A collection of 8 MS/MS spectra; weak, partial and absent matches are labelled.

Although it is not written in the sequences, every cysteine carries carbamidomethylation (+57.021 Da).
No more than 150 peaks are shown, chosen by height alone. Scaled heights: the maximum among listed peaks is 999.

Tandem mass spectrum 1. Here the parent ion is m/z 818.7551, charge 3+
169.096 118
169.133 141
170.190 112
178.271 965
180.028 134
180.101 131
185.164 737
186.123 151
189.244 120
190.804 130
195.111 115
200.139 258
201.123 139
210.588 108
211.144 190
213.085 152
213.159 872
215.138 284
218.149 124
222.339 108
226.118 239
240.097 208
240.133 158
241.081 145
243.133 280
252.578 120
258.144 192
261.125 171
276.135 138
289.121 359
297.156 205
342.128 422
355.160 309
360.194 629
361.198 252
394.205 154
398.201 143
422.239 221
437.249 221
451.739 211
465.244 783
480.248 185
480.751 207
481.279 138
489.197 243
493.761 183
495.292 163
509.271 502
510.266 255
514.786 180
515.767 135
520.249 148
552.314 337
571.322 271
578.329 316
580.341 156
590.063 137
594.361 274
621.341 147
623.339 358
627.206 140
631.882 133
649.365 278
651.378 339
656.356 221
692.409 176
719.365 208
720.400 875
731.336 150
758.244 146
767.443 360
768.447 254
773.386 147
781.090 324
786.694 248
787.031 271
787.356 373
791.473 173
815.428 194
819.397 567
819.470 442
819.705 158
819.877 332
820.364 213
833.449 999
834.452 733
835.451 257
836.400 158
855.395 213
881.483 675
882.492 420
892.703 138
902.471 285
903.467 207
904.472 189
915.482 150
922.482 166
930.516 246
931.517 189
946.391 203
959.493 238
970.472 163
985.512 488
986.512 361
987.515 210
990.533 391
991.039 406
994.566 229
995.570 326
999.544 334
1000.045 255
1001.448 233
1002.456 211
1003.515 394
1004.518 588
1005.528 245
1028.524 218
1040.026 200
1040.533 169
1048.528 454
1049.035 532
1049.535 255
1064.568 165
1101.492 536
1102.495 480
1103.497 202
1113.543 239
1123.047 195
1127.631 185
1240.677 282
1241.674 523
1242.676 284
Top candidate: VIM(+15.99)PPKFTPVNITS(+79.97)PNLSFQK
Assignment confidence: 98%
Peak assignments: 185.164 a2, 213.159 b2, 258.144 y2-NH3, 360.194 b3, 361.198 b3 isotope, 422.239 y3, 451.739 y8-H3PO4²⁺, 509.271 y4, 510.266 y4 isotope, 571.322 internal PPKFT, 719.365 y6-NH3, 833.449 y7, 834.452 y7 isotope, 835.451 y7 2nd isotope, 902.471 y8-H3PO4, 903.467 y8-H3PO4 isotope, 904.472 y8-H3PO4 2nd isotope, 930.516 b8, 931.517 b8 isotope, 1003.515 y9-H3PO4, 1101.492 y9, 1102.495 y9 isotope, 1103.497 y9 2nd isotope, 1240.677 b11

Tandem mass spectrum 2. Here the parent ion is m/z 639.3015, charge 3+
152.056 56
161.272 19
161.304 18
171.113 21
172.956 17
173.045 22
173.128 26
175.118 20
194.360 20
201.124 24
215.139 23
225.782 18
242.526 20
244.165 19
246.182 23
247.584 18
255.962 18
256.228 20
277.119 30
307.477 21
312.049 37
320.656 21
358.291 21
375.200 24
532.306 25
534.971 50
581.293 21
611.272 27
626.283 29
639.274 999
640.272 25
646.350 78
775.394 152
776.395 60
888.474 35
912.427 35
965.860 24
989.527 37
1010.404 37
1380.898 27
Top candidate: no reliable match

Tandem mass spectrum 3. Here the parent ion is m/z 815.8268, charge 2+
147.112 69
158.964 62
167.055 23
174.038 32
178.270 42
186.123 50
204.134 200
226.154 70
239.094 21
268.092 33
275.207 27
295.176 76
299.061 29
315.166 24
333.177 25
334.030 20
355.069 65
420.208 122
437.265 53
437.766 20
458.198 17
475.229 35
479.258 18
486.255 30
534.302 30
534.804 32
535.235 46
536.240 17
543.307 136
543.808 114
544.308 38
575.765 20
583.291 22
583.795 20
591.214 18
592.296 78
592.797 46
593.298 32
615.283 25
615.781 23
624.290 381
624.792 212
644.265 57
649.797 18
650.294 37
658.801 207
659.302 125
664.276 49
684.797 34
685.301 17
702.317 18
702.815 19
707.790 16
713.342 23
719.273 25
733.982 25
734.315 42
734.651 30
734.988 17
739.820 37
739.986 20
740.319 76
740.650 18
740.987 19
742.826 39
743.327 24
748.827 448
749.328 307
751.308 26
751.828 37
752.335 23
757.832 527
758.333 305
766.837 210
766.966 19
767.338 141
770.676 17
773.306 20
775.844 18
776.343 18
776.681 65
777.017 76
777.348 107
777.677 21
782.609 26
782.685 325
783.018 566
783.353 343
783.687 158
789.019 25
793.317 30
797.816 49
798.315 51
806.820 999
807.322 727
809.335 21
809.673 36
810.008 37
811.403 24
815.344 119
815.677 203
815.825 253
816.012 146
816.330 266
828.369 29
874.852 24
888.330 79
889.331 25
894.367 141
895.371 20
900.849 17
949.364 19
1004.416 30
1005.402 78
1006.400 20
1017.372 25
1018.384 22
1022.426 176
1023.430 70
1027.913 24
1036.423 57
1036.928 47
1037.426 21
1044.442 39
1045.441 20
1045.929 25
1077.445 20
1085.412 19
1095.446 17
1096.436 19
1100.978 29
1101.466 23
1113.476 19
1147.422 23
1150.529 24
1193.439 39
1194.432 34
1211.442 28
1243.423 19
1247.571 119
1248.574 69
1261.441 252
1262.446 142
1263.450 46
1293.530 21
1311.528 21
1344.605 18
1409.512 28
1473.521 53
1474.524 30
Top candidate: ESS(+79.97)PKQTEEDSEGK
Assignment confidence: 98%
Peak assignments: 147.112 y1, 186.123 y2-H2O, 204.134 y2, 315.166 y3-H2O, 333.177 y3, 420.208 y4, 535.235 y5, 536.240 y5 isotope, 575.765 y10²⁺, 591.214 b5-H2O, 615.283 y11-H2O²⁺, 615.781 y11-H2O²⁺ isotope, 624.290 y11²⁺, 624.792 y11²⁺ isotope, 658.801 y12-H3PO4²⁺, 659.302 y12-H3PO4²⁺ isotope, 664.276 y6, 702.317 y13-H3PO4²⁺, 702.815 y13-H3PO4²⁺ isotope, 707.790 y12²⁺, 713.342 internal PKQTEE, 719.273 b6-H2O, 751.308 y13²⁺, 766.837 precursor-H3PO4²⁺, 767.338 precursor-H3PO4²⁺ isotope, 793.317 y7, 806.820 precursor-H2O²⁺, 807.322 precursor-H2O²⁺ isotope, 815.825 precursor²⁺, 816.330 precursor²⁺ isotope, 894.367 y8, 895.371 y8 isotope, 949.364 b8-H2O, 1004.416 y9-H2O, 1005.402 y9-NH3, 1006.400 y9-NH3 isotope, 1022.426 y9, 1023.430 y9 isotope, 1113.476 b10-H3PO4, 1150.529 y10, 1193.439 b10-H2O, 1194.432 b10-H2O isotope, 1211.442 b10, 1247.571 y11, 1248.574 y11 isotope, 1409.512 b12-H2O

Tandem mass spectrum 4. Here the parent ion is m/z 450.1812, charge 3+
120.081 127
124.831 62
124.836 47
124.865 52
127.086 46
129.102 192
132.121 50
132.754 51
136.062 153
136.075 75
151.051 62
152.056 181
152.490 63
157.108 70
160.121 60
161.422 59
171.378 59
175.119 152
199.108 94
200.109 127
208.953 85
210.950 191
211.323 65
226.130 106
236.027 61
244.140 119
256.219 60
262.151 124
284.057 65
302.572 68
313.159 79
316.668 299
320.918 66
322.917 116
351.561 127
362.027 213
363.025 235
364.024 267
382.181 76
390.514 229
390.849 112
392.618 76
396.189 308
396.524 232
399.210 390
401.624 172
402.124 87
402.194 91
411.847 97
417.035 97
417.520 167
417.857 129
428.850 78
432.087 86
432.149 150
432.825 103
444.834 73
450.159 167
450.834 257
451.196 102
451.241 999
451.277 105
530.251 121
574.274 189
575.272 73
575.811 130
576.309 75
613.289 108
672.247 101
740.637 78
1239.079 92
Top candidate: RSS(+79.97)FNM(+15.99)MHSR
Assignment confidence: 75%
Other contenders: RS(+79.97)SFNM(+15.99)MHSR, 20%
Peak assignments (best match): 120.081 imm(F), 157.108 y1-H2O, 175.119 y1, 200.109 y3²⁺, 226.130 b2-H2O, 244.140 b2, 262.151 y2, 313.159 b3-H3PO4, 382.181 y3-NH3, 399.210 y3, 417.520 precursor-H3PO4³⁺, 417.857 precursor-H3PO4³⁺ isotope, 428.850 precursor-CH4SO³⁺, 530.251 y4, 574.274 b5-H3PO4, 575.272 b5-H3PO4 isotope, 613.289 y5-CH4SO, 672.247 b5

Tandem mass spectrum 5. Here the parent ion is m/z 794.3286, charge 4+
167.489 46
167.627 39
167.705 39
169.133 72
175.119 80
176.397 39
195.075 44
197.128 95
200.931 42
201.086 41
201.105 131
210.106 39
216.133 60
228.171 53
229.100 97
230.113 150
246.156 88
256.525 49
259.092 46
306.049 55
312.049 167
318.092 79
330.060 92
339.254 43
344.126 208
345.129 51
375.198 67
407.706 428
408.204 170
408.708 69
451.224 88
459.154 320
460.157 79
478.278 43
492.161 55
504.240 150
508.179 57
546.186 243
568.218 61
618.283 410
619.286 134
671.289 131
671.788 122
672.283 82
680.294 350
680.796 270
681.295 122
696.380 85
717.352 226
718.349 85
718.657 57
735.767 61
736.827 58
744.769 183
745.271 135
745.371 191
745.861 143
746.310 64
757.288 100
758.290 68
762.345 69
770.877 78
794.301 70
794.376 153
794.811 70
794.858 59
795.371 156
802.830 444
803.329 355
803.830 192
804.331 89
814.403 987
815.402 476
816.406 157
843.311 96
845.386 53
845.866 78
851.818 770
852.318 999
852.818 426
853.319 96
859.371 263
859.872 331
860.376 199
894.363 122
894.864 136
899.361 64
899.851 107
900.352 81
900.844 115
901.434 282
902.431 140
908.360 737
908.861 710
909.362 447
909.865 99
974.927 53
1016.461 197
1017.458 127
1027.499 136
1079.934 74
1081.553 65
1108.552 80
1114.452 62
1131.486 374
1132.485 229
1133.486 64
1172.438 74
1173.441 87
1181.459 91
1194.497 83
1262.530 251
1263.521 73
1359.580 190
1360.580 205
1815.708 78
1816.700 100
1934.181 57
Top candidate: SKES(+79.97)VHNHSDGDDVDIPMDDSPVNEEAR
Assignment confidence: 55%
Other contenders: SKESVHNHS(+79.97)DGDDVDIPMDDSPVNEEAR, 35%; S(+79.97)KESVHNHSDGDDVDIPMDDSPVNEEAR, 10%
Peak assignments (best match): 169.133 internal PV-CO, 175.119 y1, 197.128 internal PV, 201.086 internal EA, 201.105 internal PM-CO, 216.133 b2, 229.100 internal PM, 246.156 y2, 259.092 internal EE, 318.092 internal DDS, 344.126 internal PMD, 345.129 internal PMD isotope, 375.198 y3, 407.706 y7²⁺, 408.204 y7²⁺ isotope, 408.708 y7²⁺ 2nd isotope, 451.224 y8²⁺, 459.154 internal PMDD, 460.157 internal PMDD isotope, 504.240 y4, 546.186 internal PMDDS, 568.218 b15³⁺, 618.283 y5, 619.286 y5 isotope, 671.289 y12-H2O²⁺, 671.788 y12-H2O²⁺ isotope, 672.283 y12-H2O²⁺ 2nd isotope, 680.294 y12²⁺, 680.796 y12²⁺ isotope, 681.295 y12²⁺ 2nd isotope, 717.352 y6, 718.349 y6 isotope, 735.767 b13-H2O²⁺, 744.769 b13²⁺, 745.271 b13²⁺ isotope, 802.830 b15-H3PO4²⁺, 803.329 b15-H3PO4²⁺ isotope, 803.830 b15-H3PO4²⁺ 2nd isotope, 804.331 b15-H3PO4²⁺ 3rd isotope, 814.403 y7, 815.402 y7 isotope, 816.406 y7 2nd isotope, 843.311 b15-NH3²⁺, 851.818 b15²⁺, 852.318 b15²⁺ isotope, 852.818 b15²⁺ 2nd isotope, 853.319 b15²⁺ 3rd isotope, 859.371 b16-H3PO4²⁺, 859.872 b16-H3PO4²⁺ isotope, 860.376 b16-H3PO4²⁺ 2nd isotope, 899.361 b16-H2O²⁺, 899.851 b16-NH3²⁺, 900.352 b16-NH3²⁺ isotope, 900.844 b16-NH3²⁺ 2nd isotope, 901.434 y8, 902.431 y8 isotope, 908.360 b16²⁺, 908.861 b16²⁺ isotope, 909.362 b16²⁺ 2nd isotope, 909.865 b16²⁺ 3rd isotope, 1016.461 y9, 1017.458 y9 isotope, 1114.452 y10-NH3, 1131.486 y10, 1132.485 y10 isotope, 1133.486 y10 2nd isotope, 1172.438 b21-NH3²⁺, 1262.530 y11, 1263.521 y11 isotope, 1359.580 y12, 1360.580 y12 isotope, 1815.708 b16, 1816.700 b16 isotope

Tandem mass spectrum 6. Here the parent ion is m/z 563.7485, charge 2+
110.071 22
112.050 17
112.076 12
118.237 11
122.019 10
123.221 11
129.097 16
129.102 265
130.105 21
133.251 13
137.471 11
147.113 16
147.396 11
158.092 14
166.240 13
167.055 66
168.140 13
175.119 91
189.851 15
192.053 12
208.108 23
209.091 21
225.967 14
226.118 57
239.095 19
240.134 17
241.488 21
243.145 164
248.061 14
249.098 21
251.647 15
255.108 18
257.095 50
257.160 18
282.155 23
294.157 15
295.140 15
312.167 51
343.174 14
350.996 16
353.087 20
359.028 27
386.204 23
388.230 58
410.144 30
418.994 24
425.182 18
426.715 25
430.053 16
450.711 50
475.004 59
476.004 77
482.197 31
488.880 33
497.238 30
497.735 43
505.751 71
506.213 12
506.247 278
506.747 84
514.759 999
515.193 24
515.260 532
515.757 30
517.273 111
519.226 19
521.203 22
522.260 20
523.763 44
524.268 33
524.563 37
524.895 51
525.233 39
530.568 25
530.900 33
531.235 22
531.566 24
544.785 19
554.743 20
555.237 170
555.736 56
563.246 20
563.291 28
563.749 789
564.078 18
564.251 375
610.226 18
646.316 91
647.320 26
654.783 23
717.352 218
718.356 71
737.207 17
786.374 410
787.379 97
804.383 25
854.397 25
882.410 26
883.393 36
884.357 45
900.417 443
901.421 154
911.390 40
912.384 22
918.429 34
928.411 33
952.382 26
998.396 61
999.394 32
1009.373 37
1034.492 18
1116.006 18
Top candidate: KNS(+79.97)AEENVR
Assignment confidence: 99%
Peak assignments: 158.092 y1-NH3, 175.119 y1, 226.118 b2-NH3, 243.145 b2, 257.160 y2-NH3, 312.167 b3-H3PO4, 353.087 internal NS(+79.97)A, 388.230 y3, 410.144 b3, 450.711 y8-H3PO4²⁺, 514.759 precursor-H3PO4²⁺, 515.260 precursor-H3PO4²⁺ isotope, 515.757 precursor-H3PO4²⁺ 2nd isotope, 517.273 y4, 554.743 precursor-H2O²⁺, 555.237 precursor-NH3²⁺, 555.736 precursor-NH3²⁺ isotope, 563.749 precursor²⁺, 564.251 precursor²⁺ isotope, 610.226 b5, 646.316 y5, 647.320 y5 isotope, 717.352 y6, 718.356 y6 isotope, 786.374 y7-H3PO4, 787.379 y7-H3PO4 isotope, 854.397 b8-H3PO4, 884.357 y7, 900.417 y8-H3PO4, 901.421 y8-H3PO4 isotope, 952.382 b8, 998.396 y8, 999.394 y8 isotope

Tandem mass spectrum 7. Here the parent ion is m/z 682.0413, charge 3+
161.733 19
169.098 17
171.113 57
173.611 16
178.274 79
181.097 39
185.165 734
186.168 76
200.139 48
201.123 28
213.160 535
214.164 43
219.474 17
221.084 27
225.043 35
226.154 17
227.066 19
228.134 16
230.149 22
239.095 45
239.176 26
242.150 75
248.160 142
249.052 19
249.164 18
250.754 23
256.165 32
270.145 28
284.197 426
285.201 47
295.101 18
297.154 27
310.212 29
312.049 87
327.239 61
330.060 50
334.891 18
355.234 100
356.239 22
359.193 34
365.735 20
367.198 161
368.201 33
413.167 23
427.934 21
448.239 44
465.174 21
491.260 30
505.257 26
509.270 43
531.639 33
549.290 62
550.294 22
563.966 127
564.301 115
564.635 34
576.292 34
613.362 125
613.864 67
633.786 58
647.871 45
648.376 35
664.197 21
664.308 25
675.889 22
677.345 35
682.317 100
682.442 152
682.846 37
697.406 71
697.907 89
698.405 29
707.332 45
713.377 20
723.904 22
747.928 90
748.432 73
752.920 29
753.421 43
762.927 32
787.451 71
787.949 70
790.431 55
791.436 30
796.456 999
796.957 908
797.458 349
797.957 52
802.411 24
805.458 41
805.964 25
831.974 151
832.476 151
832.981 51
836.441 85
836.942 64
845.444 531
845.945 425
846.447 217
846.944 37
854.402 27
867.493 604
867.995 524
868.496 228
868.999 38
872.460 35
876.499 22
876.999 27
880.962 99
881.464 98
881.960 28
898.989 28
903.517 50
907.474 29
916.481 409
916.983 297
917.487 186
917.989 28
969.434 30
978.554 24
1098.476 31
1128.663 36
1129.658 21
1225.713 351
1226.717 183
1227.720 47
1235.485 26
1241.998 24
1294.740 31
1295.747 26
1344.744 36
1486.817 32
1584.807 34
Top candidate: LVAAPTVS(+79.97)PPKILQTAETK
Assignment confidence: 99%
Peak assignments: 169.098 internal AP, 171.113 internal VA, 185.165 a2, 186.168 a2 isotope, 201.123 internal TV, 213.160 b2, 214.164 b2 isotope, 226.154 internal PK, 230.149 y2-H2O, 242.150 internal LQ, 248.160 y2, 249.164 y2 isotope, 270.145 internal APT, 284.197 b3, 285.201 b3 isotope, 327.239 a4, 355.234 b4, 356.239 b4 isotope, 359.193 y3-H2O, 448.239 y4, 465.174 internal PTVS(+79.97), 549.290 y5, 550.294 y5 isotope, 613.362 y11²⁺, 613.864 y11²⁺ isotope, 647.871 y12-H3PO4²⁺, 648.376 y12-H3PO4²⁺ isotope, 677.345 y6, 697.406 y13-H3PO4²⁺, 697.907 y13-H3PO4²⁺ isotope, 698.405 y13-H3PO4²⁺ 2nd isotope, 747.928 y14-H3PO4²⁺, 748.432 y14-H3PO4²⁺ isotope, 790.431 y7, 791.436 y7 isotope, 796.456 y15-H3PO4²⁺, 796.957 y15-H3PO4²⁺ isotope, 797.458 y15-H3PO4²⁺ 2nd isotope, 797.957 y15-H3PO4²⁺ 3rd isotope, 831.974 y16-H3PO4²⁺, 832.476 y16-H3PO4²⁺ isotope, 832.981 y16-H3PO4²⁺ 2nd isotope, 836.441 y15-H2O²⁺, 836.942 y15-H2O²⁺ isotope, 845.444 y15²⁺, 845.945 y15²⁺ isotope, 846.447 y15²⁺ 2nd isotope, 846.944 y15²⁺ 3rd isotope, 867.493 y17-H3PO4²⁺, 867.995 y17-H3PO4²⁺ isotope, 868.496 y17-H3PO4²⁺ 2nd isotope, 868.999 y17-H3PO4²⁺ 3rd isotope, 880.962 y16²⁺, 881.464 y16²⁺ isotope, 881.960 y16²⁺ 2nd isotope, 898.989 b17²⁺, 903.517 y8, 907.474 y17-H2O²⁺, 1128.663 y10, 1129.658 y10 isotope, 1225.713 y11, 1226.717 y11 isotope, 1227.720 y11 2nd isotope, 1294.740 y12-H3PO4, 1295.747 y12-H3PO4 isotope

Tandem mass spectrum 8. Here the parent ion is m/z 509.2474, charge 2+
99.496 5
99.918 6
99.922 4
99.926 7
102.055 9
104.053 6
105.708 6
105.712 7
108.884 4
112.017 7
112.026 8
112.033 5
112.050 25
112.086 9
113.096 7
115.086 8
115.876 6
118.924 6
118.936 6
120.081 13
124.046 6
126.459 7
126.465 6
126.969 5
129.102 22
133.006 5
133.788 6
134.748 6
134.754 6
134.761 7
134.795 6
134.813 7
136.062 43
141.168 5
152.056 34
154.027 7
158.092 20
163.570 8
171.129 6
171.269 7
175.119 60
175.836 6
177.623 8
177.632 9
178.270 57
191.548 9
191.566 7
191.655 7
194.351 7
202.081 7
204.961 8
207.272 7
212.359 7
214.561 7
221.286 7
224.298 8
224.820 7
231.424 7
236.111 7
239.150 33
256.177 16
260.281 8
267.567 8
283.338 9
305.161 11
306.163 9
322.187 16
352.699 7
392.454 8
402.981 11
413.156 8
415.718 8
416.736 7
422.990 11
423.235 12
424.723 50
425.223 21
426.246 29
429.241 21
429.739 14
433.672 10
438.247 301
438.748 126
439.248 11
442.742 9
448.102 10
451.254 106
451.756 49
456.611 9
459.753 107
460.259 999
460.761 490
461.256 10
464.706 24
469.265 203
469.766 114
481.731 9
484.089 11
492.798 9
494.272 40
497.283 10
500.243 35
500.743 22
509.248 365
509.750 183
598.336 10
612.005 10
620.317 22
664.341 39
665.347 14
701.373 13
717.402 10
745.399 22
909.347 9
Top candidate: VRTS(+79.97)ATFR
Assignment confidence: 70%
Other contenders: VRT(+79.97)SATFR, 25%
Peak assignments (best match): 112.086 imm(R-NH3), 120.081 imm(F), 158.092 y1-NH3, 175.119 y1, 239.150 b2-NH3, 256.177 b2, 305.161 y2-NH3, 322.187 y2, 423.235 y3, 426.246 b4-H3PO4, 460.259 precursor-H3PO4²⁺, 460.761 precursor-H3PO4²⁺ isotope, 461.256 precursor-H3PO4²⁺ 2nd isotope, 494.272 y4, 497.283 b5-H3PO4, 500.243 precursor-H2O²⁺, 500.743 precursor-H2O²⁺ isotope, 509.248 precursor²⁺, 509.750 precursor²⁺ isotope, 598.336 b6-H3PO4, 664.341 y6-H3PO4, 665.347 y6-H3PO4 isotope, 745.399 b7-H3PO4

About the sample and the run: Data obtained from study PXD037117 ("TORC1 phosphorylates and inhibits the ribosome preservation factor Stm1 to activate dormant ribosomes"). The study's record names Saccharomyces cerevisiae and Homo sapiens. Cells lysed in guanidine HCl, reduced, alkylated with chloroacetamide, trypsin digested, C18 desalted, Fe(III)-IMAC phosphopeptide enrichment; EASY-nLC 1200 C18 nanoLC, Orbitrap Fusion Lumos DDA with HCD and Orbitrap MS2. Instrument = Orbitrap Fusion Lumos.